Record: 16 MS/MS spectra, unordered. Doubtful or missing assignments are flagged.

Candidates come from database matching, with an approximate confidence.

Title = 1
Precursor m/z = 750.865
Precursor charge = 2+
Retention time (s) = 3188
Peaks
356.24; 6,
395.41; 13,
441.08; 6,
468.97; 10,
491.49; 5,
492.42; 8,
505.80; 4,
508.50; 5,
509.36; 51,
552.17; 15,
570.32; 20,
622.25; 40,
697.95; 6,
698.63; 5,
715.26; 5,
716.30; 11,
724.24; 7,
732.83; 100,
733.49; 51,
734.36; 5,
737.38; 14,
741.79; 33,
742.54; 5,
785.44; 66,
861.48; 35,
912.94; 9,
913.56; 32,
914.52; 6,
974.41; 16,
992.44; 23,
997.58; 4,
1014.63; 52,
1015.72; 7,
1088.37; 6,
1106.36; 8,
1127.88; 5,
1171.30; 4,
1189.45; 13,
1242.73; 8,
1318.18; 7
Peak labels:
m/z 356.24: b3-H2O
m/z 395.41: y3
m/z 491.49: y4-H2O
m/z 492.42: y4-NH3
m/z 509.36: y4
m/z 570.32: b5-H2O
m/z 622.25: y5 or y10++
m/z 716.30: b6
m/z 741.79: parent-H2O++
m/z 785.44: y6
m/z 861.48: b7-H2O
m/z 913.56: y7
m/z 914.52: y7 13C
m/z 974.41: b8-H2O
m/z 992.44: b8
m/z 997.58: y8-NH3
m/z 1014.63: y8
m/z 1015.72: y8 13C
m/z 1088.37: b9-H2O
m/z 1106.36: b9
m/z 1127.88: y9
m/z 1189.45: b10-H2O
m/z 1242.73: y10
Candidates:
#1 Q[Deamidated]EDLTQYLNTFK (confidence 0.99)
Modified residues: deamidation on Q1 | Calculated mass: 1499.7144 Da

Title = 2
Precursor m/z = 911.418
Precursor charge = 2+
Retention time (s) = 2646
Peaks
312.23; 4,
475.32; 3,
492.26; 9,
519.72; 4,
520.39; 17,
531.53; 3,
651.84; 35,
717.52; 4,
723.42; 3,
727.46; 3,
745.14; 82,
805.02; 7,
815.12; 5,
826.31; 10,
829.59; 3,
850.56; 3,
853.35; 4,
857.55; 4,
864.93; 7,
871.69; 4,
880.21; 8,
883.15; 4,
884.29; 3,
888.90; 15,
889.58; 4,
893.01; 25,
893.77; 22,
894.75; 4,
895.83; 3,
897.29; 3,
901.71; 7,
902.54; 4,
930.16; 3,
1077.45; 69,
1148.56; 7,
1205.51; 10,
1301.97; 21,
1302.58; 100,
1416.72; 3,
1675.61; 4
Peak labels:
m/z 492.26: a4
m/z 520.39: b4
m/z 651.84: y12++
m/z 717.52: a7
m/z 727.46: b7-H2O
m/z 745.14: y13++ or b7
m/z 826.31: y14++
m/z 1077.45: y9
m/z 1148.56: y10
m/z 1205.51: y11
m/z 1302.58: y12
m/z 1416.72: b13
m/z 1675.61: b15
Candidates:
#1 VAYWPGAPGC[Propionamide]DDLC[Carbamidomethyl]VK (confidence 0.70)

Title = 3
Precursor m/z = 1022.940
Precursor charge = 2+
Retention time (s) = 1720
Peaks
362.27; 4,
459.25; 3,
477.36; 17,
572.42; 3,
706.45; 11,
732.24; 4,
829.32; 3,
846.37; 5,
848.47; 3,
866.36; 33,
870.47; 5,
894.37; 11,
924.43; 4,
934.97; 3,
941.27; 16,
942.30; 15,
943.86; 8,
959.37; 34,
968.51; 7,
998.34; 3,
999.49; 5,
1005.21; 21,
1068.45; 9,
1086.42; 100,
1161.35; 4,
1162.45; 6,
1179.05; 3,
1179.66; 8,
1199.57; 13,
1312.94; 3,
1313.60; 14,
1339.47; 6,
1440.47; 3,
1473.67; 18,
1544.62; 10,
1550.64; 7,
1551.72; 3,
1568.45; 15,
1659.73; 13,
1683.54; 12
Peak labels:
m/z 362.27: y4
m/z 459.25: y5-H2O
m/z 477.36: y5
m/z 572.42: b6
m/z 706.45: y7
m/z 732.24: b7
m/z 829.32: b8-NH3
m/z 846.37: b8
m/z 848.47: y8-H2O
m/z 866.36: y8
m/z 894.37: y16++
m/z 934.97: y17-H2O++
m/z 941.27: b9-H2O
m/z 943.86: y17++
m/z 959.37: b9
m/z 998.34: b10-H2O
m/z 999.49: b10-NH3
m/z 1068.45: y10-H2O
m/z 1086.42: y10
m/z 1161.35: b11-H2O
m/z 1162.45: b11-NH3
m/z 1179.66: b11
m/z 1199.57: y11
m/z 1313.60: y12
m/z 1339.47: b12
m/z 1440.47: b13
m/z 1473.67: y13
m/z 1544.62: y14
m/z 1550.64: b14-H2O
m/z 1568.45: b14
m/z 1659.73: y15
m/z 1683.54: b15
Candidates:
#1 ASVQDAC[Carbamidomethyl]NIGYC[Carbamidomethyl]TQN[Deamidated]GGTK (confidence 0.95)
Modified residues: carbamidomethylation on C7, carbamidomethylation on C12 and deamidation on N15 | Calculated mass: 2043.8626 Da

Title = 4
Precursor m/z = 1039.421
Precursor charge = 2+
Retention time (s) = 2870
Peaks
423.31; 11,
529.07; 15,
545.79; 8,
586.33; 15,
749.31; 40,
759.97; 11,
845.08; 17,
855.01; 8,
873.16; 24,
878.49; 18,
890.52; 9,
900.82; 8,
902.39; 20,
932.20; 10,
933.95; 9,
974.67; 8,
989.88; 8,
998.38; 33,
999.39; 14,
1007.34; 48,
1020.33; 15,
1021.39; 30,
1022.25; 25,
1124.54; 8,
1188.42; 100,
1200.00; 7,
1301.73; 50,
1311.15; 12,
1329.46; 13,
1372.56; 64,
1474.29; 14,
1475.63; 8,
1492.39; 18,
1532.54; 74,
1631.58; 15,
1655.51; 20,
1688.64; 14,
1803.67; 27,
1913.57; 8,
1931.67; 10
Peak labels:
m/z 423.31: y3
m/z 529.07: b5-NH3
m/z 586.33: y4
m/z 749.31: y5
m/z 845.08: y13++
m/z 873.16: b8-NH3
m/z 878.49: y6
m/z 902.39: y14++
m/z 1020.33: b9-NH3
m/z 1188.42: y8
m/z 1301.73: y9
m/z 1329.46: b11
m/z 1372.56: y10
m/z 1475.63: b12-NH3
m/z 1492.39: b12
m/z 1532.54: y11
m/z 1631.58: y12
m/z 1655.51: b13
m/z 1688.64: y13
m/z 1803.67: y14
m/z 1913.57: b15-H2O
m/z 1931.67: b15
Candidates:
#1 C[Carbamidomethyl]NN[Deamidated]GVC[Carbamidomethyl]AIM[Oxidation]YEYYFEK (confidence 0.95)
Modified residues: carbamidomethylation on C1, deamidation on N3, carbamidomethylation on C6 and oxidation on M9 | Calculated mass: 2076.8267 Da

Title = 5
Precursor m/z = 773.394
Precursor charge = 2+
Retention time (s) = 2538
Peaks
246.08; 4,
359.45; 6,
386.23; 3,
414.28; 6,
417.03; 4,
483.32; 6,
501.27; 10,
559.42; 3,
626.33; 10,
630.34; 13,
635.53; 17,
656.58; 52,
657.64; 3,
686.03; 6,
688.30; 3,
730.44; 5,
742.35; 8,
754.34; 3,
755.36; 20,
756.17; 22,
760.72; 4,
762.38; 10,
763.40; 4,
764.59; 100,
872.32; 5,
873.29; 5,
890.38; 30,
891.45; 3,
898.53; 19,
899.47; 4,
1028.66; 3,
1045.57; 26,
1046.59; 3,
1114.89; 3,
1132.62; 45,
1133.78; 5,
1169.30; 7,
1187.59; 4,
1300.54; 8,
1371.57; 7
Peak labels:
m/z 246.08: y2
m/z 359.45: y3
m/z 386.23: a3
m/z 414.28: b3
m/z 483.32: b4-H2O
m/z 501.27: b4
m/z 559.42: y5
m/z 626.33: y11-H2O++
m/z 630.34: b5-H2O
m/z 635.53: y11++
m/z 656.58: y6
m/z 657.64: y6 13C
m/z 686.03: y12++
m/z 762.38: b6
m/z 763.40: b6 13C
m/z 764.59: parent-H2O++
m/z 872.32: b7-H2O
m/z 873.29: b7-NH3
m/z 890.38: b7
m/z 891.45: b7 13C
m/z 898.53: y8
m/z 899.47: y8 13C
m/z 1028.66: y9-NH3
m/z 1045.57: y9
m/z 1046.59: y9 13C
m/z 1132.62: y10
m/z 1133.78: y10 13C
m/z 1187.59: b10
m/z 1300.54: b11
m/z 1371.57: b12
Candidates:
#1 [Formyl]-FTHSFNQPSIIAR (confidence 0.85)
Modified residues: formylation on the N-terminus | Calculated mass: 1544.7736 Da

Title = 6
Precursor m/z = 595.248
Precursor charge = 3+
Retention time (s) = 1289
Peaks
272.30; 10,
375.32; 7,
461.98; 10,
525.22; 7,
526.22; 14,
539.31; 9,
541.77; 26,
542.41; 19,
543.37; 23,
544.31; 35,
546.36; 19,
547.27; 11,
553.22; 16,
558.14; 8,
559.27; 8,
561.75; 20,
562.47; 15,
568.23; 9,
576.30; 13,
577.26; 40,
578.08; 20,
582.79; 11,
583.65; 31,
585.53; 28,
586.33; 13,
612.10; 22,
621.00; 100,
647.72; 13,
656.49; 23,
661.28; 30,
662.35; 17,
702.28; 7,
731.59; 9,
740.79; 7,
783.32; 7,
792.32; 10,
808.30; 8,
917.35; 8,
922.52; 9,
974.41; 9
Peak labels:
m/z 375.32: y3
m/z 461.98: y8++
m/z 526.22: b6-H2O
m/z 541.77: y9++
m/z 544.31: b6
m/z 546.36: y5
m/z 562.47: b11++
m/z 577.26: y10++
m/z 621.00: y11++
m/z 656.49: y12++
m/z 661.28: y6
m/z 702.28: b8
m/z 740.79: b15++
m/z 783.32: y15-H2O++
m/z 792.32: y15++
m/z 808.30: y7
m/z 922.52: y8
Candidates:
#1 AQ[Deamidated]NSAASAC[Carbamidomethyl]NFDGNAER (confidence 0.70)
#2 AQN[Deamidated]SAASAC[Carbamidomethyl]NFDGNAER (confidence 0.20)
Too few site-determining ions to place the modification firmly.

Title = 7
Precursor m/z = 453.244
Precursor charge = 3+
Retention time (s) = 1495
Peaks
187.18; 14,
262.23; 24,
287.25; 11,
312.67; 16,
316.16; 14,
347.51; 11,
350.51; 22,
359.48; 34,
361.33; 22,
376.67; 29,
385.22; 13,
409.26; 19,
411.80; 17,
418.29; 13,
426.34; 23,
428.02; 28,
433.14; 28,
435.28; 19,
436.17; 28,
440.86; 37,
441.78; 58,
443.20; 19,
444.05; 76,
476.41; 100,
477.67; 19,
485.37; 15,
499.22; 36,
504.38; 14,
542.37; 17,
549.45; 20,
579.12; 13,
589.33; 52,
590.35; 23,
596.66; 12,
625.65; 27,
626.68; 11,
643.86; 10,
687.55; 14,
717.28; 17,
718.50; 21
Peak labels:
m/z 262.23: y2
m/z 359.48: y6++
m/z 361.33: y3
m/z 385.22: b7++
m/z 441.78: b8++
m/z 476.41: y4
m/z 499.22: b9++
m/z 589.33: y5
m/z 590.35: y5 13C
m/z 717.28: y6
Candidates:
#1 GLRNGE[Methyl]QLDVSR (confidence 0.75)

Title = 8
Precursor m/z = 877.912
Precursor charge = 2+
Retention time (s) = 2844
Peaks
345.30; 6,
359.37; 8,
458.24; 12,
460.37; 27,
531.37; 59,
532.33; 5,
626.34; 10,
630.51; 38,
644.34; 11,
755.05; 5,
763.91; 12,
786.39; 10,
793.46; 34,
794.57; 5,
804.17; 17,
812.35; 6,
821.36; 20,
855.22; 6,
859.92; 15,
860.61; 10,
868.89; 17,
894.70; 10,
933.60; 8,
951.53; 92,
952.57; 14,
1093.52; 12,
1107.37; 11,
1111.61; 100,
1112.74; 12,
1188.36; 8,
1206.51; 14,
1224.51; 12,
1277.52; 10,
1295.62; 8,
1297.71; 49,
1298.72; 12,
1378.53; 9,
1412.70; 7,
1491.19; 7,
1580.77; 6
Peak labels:
m/z 359.37: y3
m/z 458.24: b5
m/z 460.37: y4
m/z 531.37: y5
m/z 532.33: y5 13C
m/z 626.34: b6-H2O
m/z 630.51: y6
m/z 644.34: b6
m/z 755.05: y14-H2O++
m/z 763.91: y14++
m/z 786.39: b7-H2O
m/z 793.46: y7
m/z 794.57: y7 13C
m/z 804.17: b7
m/z 812.35: y15-H2O++
m/z 821.36: y15++
m/z 868.89: parent-H2O++
m/z 894.70: y8
m/z 933.60: y9-H2O
m/z 951.53: y9
m/z 952.57: y9 13C
m/z 1093.52: y10-H2O
m/z 1107.37: b10-H2O
m/z 1111.61: y10
m/z 1112.74: y10 13C
m/z 1206.51: b11-H2O
m/z 1224.51: b11
m/z 1277.52: b12-H2O
m/z 1295.62: b12
m/z 1297.71: y11
m/z 1298.72: y11 13C
m/z 1378.53: b13-H2O
m/z 1412.70: y12
m/z 1580.77: b15
Candidates:
#1 LN[Deamidated]GGDWC[Carbamidomethyl]GTYVATIAR (confidence 0.98)
Modified residues: deamidation on N2 and carbamidomethylation on C7 | Calculated mass: 1753.8094 Da

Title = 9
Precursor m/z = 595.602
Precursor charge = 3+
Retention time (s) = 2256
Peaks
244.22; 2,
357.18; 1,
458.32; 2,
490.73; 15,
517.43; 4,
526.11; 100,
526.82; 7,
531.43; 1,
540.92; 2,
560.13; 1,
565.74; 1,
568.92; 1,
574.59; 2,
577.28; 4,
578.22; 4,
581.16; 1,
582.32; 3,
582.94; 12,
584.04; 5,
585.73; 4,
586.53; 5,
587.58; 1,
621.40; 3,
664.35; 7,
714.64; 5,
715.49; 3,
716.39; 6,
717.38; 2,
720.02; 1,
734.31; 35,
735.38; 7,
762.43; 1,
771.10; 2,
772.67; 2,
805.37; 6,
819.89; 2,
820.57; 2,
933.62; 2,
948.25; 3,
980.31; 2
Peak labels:
m/z 490.73: y8++
m/z 517.43: y9-H2O++
m/z 526.11: y9++
m/z 582.94: y10++
m/z 621.40: b6
m/z 664.35: y11++
m/z 716.39: b7-H2O
m/z 717.38: b7-H2O 13C
m/z 734.31: b7
m/z 735.38: b7 13C
m/z 805.37: b8
Candidates:
#1 GSVITYIAPC[Carbamidomethyl]N[Deamidated]GDC[Carbamidomethyl]TR (confidence 0.85)
Modified residues: carbamidomethylation on C10, deamidation on N11 and carbamidomethylation on C14 | Calculated mass: 1783.7869 Da

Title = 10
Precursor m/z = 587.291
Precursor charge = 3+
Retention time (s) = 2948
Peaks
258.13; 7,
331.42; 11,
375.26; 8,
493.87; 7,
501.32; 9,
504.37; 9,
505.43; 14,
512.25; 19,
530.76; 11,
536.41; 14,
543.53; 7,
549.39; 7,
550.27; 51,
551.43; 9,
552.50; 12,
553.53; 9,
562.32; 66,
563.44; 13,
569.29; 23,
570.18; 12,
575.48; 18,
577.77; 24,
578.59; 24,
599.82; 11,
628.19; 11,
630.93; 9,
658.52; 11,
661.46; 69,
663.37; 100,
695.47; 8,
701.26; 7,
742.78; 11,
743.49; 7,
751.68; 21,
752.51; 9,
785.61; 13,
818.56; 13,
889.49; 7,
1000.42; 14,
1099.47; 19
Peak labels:
m/z 258.13: b2
m/z 331.42: y6++
m/z 505.43: y4
m/z 550.27: b10++
m/z 562.32: y5
m/z 563.44: y5 13C
m/z 599.82: b11++
m/z 630.93: y12++
m/z 661.46: y6
m/z 695.47: y13++
m/z 785.61: b7
m/z 1000.42: b9
m/z 1099.47: b10
Candidates:
#1 AWIEN[Deamidated]GITNVVGDNTR (confidence 0.90)
Modified residues: deamidation on N5 | Calculated mass: 1758.8537 Da

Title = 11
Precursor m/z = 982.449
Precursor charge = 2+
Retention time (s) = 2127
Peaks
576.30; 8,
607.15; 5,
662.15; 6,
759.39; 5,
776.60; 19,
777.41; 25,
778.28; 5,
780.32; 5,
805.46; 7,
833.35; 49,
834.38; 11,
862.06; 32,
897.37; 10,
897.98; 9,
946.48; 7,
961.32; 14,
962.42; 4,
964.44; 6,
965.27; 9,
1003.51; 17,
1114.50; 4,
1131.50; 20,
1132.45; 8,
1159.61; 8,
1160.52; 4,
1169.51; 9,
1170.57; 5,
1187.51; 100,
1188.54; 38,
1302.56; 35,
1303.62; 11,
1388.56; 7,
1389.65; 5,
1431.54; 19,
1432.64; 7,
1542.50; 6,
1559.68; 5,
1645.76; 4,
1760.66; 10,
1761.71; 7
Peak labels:
m/z 576.30: y5
m/z 662.15: b6
m/z 776.60: y7
m/z 777.41: b7
m/z 778.28: b7 13C
m/z 780.32: y15++
m/z 833.35: y8
m/z 834.38: y8 13C
m/z 862.06: y16++
m/z 897.37: y17++
m/z 946.48: y9
m/z 961.32: b9
m/z 962.42: b9 13C
m/z 1003.51: y10
m/z 1114.50: b11-NH3
m/z 1131.50: b11
m/z 1132.45: b11 13C
m/z 1169.51: y12-H2O
m/z 1187.51: y12
m/z 1302.56: y13
m/z 1303.62: y13 13C
m/z 1388.56: b14
m/z 1389.65: b14 13C
m/z 1431.54: y14
m/z 1432.64: y14 13C
m/z 1542.50: y15-NH3
m/z 1559.68: y15
m/z 1645.76: b16
m/z 1760.66: b17
m/z 1761.71: b17 13C
Candidates:
#1 GIAYQEDPSGLGGE[Methyl]NE[Methyl]DGK (confidence 0.80)
#2 GIAYQEDPSGLGGE[Methyl]NED[Methyl]GK (confidence 0.05)
Too few site-determining ions to place the modification firmly.

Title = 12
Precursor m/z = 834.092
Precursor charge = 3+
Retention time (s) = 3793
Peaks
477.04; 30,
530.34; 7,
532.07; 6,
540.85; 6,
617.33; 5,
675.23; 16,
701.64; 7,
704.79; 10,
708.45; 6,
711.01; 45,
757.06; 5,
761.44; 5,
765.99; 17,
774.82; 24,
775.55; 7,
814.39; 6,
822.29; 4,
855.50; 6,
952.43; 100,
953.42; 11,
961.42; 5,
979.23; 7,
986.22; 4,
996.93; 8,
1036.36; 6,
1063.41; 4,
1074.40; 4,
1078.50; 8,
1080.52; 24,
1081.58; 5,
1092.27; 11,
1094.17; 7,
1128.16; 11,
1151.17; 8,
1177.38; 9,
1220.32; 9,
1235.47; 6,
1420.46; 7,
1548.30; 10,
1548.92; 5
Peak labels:
m/z 477.04: y8++
m/z 540.85: y9++
m/z 617.33: b6
m/z 675.23: b12++
m/z 701.64: b13-H2O++
m/z 704.79: y12++
m/z 711.01: b13++
m/z 761.44: y13++
m/z 765.99: b14-H2O++
m/z 774.82: b14++
m/z 952.43: y8
m/z 953.42: y8 13C
m/z 979.23: b9
m/z 996.93: b18++
m/z 1036.36: y18++
m/z 1063.41: y9-NH3
m/z 1074.40: b10-H2O
m/z 1078.50: b19++
m/z 1080.52: y9
m/z 1081.58: y9 13C
m/z 1092.27: b10
m/z 1094.17: y19++
m/z 1128.16: b20++
m/z 1177.38: b21++
m/z 1420.46: b13
m/z 1548.30: b14
Candidates:
#1 SILDTSSQFLQ[Deamidated]QAQPFEAYVVK (confidence 0.50)
#2 SILDTSSQFLQQ[Deamidated]AQPFEAYVVK (confidence 0.50)
Too few site-determining ions to place the modification firmly.

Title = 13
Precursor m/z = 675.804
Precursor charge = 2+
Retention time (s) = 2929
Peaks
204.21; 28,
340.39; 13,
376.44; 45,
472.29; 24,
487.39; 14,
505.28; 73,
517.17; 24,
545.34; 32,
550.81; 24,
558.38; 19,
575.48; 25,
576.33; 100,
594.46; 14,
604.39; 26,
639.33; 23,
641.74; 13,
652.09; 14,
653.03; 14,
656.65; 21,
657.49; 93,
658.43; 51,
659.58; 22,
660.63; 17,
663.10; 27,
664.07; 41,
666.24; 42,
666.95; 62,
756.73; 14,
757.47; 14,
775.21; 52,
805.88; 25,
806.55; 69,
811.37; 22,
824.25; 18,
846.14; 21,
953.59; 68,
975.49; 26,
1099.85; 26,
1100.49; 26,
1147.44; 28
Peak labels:
m/z 204.21: y2
m/z 376.44: y4
m/z 487.39: y5-H2O
m/z 505.28: y5
m/z 517.17: a4
m/z 545.34: b4
m/z 550.81: y10++
m/z 558.38: y6-H2O
m/z 576.33: y6
m/z 594.46: y11++
m/z 666.95: parent-H2O++
m/z 757.47: b6-H2O
m/z 775.21: b6
m/z 806.55: y8
m/z 953.59: y9
m/z 975.49: b8
m/z 1100.49: y10
m/z 1147.44: b10
Candidates:
#1 YSFFMVAEGN[Deamidated]GK (confidence 0.98)
Modified residues: deamidation on N10 | Calculated mass: 1349.5962 Da

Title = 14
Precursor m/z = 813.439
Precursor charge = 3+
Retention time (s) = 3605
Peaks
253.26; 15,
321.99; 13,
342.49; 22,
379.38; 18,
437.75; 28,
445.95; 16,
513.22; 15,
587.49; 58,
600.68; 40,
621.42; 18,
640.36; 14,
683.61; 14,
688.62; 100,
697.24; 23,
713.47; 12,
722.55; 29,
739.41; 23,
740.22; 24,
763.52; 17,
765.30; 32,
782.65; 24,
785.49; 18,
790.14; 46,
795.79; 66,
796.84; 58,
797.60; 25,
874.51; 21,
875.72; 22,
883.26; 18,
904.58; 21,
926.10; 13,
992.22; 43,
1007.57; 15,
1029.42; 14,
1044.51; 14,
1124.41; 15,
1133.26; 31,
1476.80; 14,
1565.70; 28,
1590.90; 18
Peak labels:
m/z 437.75: y7++
m/z 513.22: b5
m/z 688.62: y6
m/z 722.55: b7-NH3
m/z 739.41: b7
m/z 874.51: y7
m/z 883.26: b9
m/z 992.22: y19++
m/z 1044.51: y9
Candidates:
#1 IQE[Methyl]AGLISGPANTQGIWATDLLR (confidence 0.35)

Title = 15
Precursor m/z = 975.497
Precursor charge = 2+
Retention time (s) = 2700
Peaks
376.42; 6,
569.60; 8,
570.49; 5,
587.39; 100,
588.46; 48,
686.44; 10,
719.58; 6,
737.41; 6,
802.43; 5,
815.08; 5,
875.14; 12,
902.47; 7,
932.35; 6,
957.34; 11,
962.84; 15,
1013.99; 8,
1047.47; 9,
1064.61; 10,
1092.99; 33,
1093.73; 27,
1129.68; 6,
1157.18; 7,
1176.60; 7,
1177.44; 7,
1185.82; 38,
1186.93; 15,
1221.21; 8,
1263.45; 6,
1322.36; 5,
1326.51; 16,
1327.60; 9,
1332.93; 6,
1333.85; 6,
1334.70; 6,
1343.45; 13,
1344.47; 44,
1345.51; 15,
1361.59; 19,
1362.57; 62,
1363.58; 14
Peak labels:
m/z 376.42: y4
m/z 587.39: y6
m/z 588.46: y6 13C
m/z 686.44: y7
m/z 802.43: b9-H2O
m/z 875.14: y18++
m/z 902.47: y9
m/z 1047.47: b11
m/z 1129.68: y11
m/z 1263.45: b13
m/z 1333.85: y13
m/z 1362.57: b14
m/z 1363.58: b14 13C
Candidates:
#1 TVAGSSLGFNIN[Deamidated]TVPNTGAK with an M+1 precursor (confidence 0.40)
#2 TVAGSSLGFNIDTVPNTGAK with an M+1 precursor (confidence 0.15)

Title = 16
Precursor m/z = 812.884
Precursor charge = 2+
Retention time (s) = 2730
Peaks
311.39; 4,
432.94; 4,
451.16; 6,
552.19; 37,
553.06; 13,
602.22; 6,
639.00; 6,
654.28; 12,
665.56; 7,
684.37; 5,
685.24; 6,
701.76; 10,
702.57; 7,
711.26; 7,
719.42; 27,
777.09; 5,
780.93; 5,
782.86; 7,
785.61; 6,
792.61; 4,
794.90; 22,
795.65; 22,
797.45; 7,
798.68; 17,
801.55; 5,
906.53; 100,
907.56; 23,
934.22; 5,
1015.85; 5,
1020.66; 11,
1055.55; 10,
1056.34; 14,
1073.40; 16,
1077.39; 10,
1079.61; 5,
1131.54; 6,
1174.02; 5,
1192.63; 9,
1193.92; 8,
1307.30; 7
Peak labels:
m/z 451.16: y3
m/z 552.19: y4
m/z 553.06: y4 13C
m/z 654.28: y12++
m/z 665.56: y5
m/z 701.76: y13-H2O++
m/z 719.42: b7
m/z 906.53: y8
m/z 907.56: y8 13C
m/z 1020.66: y9
m/z 1055.55: b11-H2O
m/z 1056.34: b11-NH3
m/z 1073.40: b11
m/z 1077.39: y10
m/z 1192.63: y11
Candidates:
#1 GFIDN[Deamidated]GNPGSITFER (confidence 0.98)
Modified residues: deamidation on N5 | Calculated mass: 1623.7529 Da

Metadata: Organism: Verticillium longisporum. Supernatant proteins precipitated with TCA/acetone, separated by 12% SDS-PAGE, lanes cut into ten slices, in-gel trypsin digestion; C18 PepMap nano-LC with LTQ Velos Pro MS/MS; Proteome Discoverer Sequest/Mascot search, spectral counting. Sample conditions: strain: Vl43; material: culture supernatant (exoproteome); medium: simulated xylem medium; time: 4 days in test medium after 4 days pre-culture. The proteins were cleaved with trypsin. The spectra come from LTQ Orbitrap Velos, and fragmentation was by CID. Fragments were measured at unit resolution, so match them within 0.5 m/z.